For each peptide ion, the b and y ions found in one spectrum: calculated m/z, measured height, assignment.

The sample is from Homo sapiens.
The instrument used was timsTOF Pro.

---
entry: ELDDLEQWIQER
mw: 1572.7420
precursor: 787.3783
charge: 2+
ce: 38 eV
moz: [304.1616,358.1609,432.2201,473.1878,545.3042,586.2719,715.3145,731.3835,859.4421,988.4847,1101.5687]
I: [85,41,53,49,100,42,45,58,52,58,79]
label: ["y2","b3","y3","b4","y4","b5","b6","y5","y6","y7","y8"]

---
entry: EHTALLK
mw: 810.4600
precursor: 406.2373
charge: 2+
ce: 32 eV
moz: [267.1088,368.1565,373.2809,439.1936,444.3181,545.3657,552.2776]
I: [75,65,55,100,32,17,22]
label: ["b2","b3","y3","b4","y4","y5","b5"]

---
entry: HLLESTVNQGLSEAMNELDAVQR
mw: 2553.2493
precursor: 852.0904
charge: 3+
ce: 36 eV
moz: [303.1775,341.1819,364.2343,402.2459,473.2831,493.2769,511.7669,540.2776,573.7822,580.3090,588.3100,596.8196,638.3035,640.3357,681.3566,681.8195,701.3940,740.3755,780.4250,805.8958,830.4366,830.9016,894.4680,927.4385,944.4796,1022.5266,1041.4940,1075.5200,1079.5480,1146.5571,1192.6321,1275.5997,1362.6318,1610.7843]
I: [61,41,23,51,100,46,72,59,48,29,57,56,11,51,63,48,58,68,33,34,26,38,51,57,45,45,39,52,57,34,28,28,29,26]
label: ["y2","b6++","b3","y3","y4","b4","b9++","b10++","y10++","b5","y5","b11++","y11++","b12++","b6","y12++","y6","b14++","b7","b15++","y7","y15++","b8","b17++","y8","b9","b19++","y9","b10","y10","b11","y11","y12","b15"]

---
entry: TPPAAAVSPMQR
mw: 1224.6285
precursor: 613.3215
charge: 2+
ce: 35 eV
moz: [367.1976,531.2708,618.3028,717.3712,788.4083,859.4454,930.4825,1027.5353,1051.5240]
I: [100,80,43,81,68,29,56,60,29]
label: ["b4","y4","y5","y6","y7","y8","y9","y10","b11"]

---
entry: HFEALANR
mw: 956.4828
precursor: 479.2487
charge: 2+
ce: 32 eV
moz: [285.1346,289.1619,473.2831,485.2143,544.3202,673.3628,783.3784,820.4312]
I: [100,64,59,49,59,62,70,74]
label: ["b2","y2","y4","b4","y5","y6","b7","y7"]

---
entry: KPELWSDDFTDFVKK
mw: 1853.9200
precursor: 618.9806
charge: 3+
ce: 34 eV
moz: [275.2078,468.2816,636.3715,654.3610,737.4192,741.3930,856.4199,884.4876,971.4469,1201.5735]
I: [94,100,98,22,47,45,44,59,43,24]
label: ["y2","b4","y5","b5","y6","b6","b7","y7","b8","y10"]

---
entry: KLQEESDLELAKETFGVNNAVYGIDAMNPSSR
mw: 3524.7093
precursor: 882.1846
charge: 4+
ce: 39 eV
moz: [370.2449,446.2358,499.2875,560.2787,605.7797,628.8221,757.3909,762.3563,830.3890,877.3832,881.4489,909.9597,959.4938,990.4673,1016.5153,1047.4888,1072.5157,1109.0553,1158.5895,1210.5521,1268.6320,1309.6205]
I: [68,85,41,65,87,100,67,45,36,47,59,55,99,43,57,56,95,71,65,26,60,52]
label: ["b3","y4","b4","y5","y11++","b11++","b13++","y7","b7","y8","b15++","b16++","b17++","y9","b18++","y10","b9","b20++","b21++","y11","b23++","y12"]

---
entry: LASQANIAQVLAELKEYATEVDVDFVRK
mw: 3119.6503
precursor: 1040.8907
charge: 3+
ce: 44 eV
moz: [382.2267,471.2562,549.3508,664.3777,698.3832,769.4203,840.4700,878.4730,897.4789,996.5472,1106.5841,1212.1445,1309.7111,1361.2266]
I: [100,70,60,61,10,57,10,51,48,74,30,80,10,19]
label: ["y6++","b5","y4","y5","b7","b8","b16++","y7","b9","b10","y9","y21++","b13","y24++"]

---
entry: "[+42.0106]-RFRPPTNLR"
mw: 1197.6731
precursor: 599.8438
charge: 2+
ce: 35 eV
moz: [288.2030,402.2459,503.2936,599.3412,600.3464,696.3940,697.3992,797.4417]
I: [53,46,11,100,82,43,25,26]
label: ["y2","y3","y4","b4","y5","b5","y6","b6"]

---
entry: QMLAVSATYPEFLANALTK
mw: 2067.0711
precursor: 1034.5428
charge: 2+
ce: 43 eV
moz: [361.2445,373.1904,444.2275,543.2960,617.3617,630.3279,701.3651,965.4761,1103.6095,1266.6729,1367.7206,1525.7897]
I: [100,74,54,54,100,51,76,51,82,93,69,28]
label: ["y3","b3","b4","b5","y6","b6","b7","b9","y10","y11","y12","y14"]

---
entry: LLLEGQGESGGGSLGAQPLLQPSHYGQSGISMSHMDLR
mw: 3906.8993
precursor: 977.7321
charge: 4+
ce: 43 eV
moz: [469.3021,488.7206,654.3821,758.3614,840.4462,859.8905,889.4019,951.9329,976.4339,984.4996,1015.9622,1146.5394,1177.5726,1185.5746,1241.6019,1274.1455,1355.6802]
I: [39,67,61,28,28,100,74,63,54,59,46,28,49,40,52,37,75]
label: ["b4","y8++","b6","y6","b8","y15++","y7","y17++","y8","b10","y18++","y10","y21++","b13","y22++","b26++","b15"]

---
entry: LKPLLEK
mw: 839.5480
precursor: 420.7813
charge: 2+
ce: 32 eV
moz: [276.1554,339.2391,389.2395,452.3231,502.3235,599.3763,727.4713]
I: [53,48,100,42,48,26,16]
label: ["y2","b3","y3","b4","y4","y5","y6"]

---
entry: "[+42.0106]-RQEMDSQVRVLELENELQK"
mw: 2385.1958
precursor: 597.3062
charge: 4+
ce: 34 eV
moz: [459.1927,558.3008,631.3409,799.4490,842.9650,878.4384]
I: [62,64,64,100,76,68]
label: ["b7++","y9++","y5","y13++","y14++","b14++"]

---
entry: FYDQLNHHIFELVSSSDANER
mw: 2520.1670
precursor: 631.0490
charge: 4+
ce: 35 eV
moz: [489.2416,604.2686,691.3005,722.8359,778.3326,865.3646,918.4105,964.4330,1055.4694]
I: [89,56,50,66,100,42,56,39,36]
label: ["y4","y5","y6","b11++","y7","y8","b7","y9","b8"]